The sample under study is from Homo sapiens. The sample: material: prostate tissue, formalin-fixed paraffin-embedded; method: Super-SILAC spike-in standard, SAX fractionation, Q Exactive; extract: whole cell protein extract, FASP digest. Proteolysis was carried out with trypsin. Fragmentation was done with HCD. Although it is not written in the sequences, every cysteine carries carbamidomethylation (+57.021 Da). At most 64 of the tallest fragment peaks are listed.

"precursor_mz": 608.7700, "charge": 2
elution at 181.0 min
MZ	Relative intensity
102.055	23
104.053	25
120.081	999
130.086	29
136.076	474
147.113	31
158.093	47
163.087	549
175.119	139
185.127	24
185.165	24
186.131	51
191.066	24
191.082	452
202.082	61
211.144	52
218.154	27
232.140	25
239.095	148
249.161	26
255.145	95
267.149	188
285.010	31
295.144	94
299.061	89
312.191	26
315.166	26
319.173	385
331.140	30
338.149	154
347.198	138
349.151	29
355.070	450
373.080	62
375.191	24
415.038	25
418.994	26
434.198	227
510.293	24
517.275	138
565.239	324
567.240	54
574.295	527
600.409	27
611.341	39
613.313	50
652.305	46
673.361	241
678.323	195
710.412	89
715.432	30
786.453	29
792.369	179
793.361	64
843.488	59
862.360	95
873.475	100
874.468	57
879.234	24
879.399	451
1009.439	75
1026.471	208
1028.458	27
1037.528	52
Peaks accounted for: 175.119 [y_1 +R], 232.140 [y_2 +G], 319.173 [y_3 +S], 434.198 [y_4 +D], 565.239 [y_5 +M], 678.323 [y_6 +L], 792.369 [y_7 +N], 879.399 [y_8 +S], 1026.471 [y_9 +F], 191.082 [b_1 +(carb)-F], 338.149 [b_2 +F], 652.305 [b_5 +SNL], 158.093 [y_1-NH3], 1009.439 [y_9-NH3], 163.087 [a_1], 202.082 [int(SN)], 315.166 [int(SNL)], 331.140 [int(FSN-H2O)], 349.151 [int(FSN)], 104.053 [immonium M], 120.081 [immonium F]
Peptide call: (carb)-FFSNLMDSGR 90%
PTMs: carbamylation on the N-terminus | Error: -7.2 ppm | Matched intensity: 54% | Cleavages seen: 9 of 9 | Source protein: Phosphoglucomutase-like protein 5 (PGM5, Q15124) | Residues: 366-375 | Protein's organism: Homo sapiens | Observed mass: 1215.525 Da